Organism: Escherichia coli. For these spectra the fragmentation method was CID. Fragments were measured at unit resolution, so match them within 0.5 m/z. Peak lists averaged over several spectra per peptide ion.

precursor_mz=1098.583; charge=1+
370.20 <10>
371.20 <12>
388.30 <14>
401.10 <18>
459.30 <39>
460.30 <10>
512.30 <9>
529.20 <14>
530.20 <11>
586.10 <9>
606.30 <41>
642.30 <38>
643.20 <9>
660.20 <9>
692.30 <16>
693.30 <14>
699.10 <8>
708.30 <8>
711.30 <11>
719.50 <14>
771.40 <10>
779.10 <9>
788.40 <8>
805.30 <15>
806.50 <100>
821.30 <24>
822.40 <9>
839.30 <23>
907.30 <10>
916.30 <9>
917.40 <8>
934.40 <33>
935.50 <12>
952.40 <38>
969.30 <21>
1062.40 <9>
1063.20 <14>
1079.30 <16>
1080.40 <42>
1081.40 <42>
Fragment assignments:
- 388.30: y3 +QLK
- 459.30: y4 +A
- 606.30: y5 +F
- 719.50: y6 +L
- 806.50: y7 +S
- 711.30: b6
- 839.30: b7 +Q
- 952.40: b8 +L
- 370.20: y3-H2O
- 371.20: y3-NH3
- 788.40: y7-H2O
- 821.30: b7-H2O
- 934.40: b8-H2O
- 460.30: y4 iso1
- 822.40: b7-H2O iso1
Best match: YESLFAQLK 0.99
Modified residues: none
Elemental formula: C52H79N11O15
Protein match: Tryptophan synthase alpha chain (trpA, P0A877)
Protein's organism: Escherichia coli
Residues whose order the peaks leave open: Y1-E2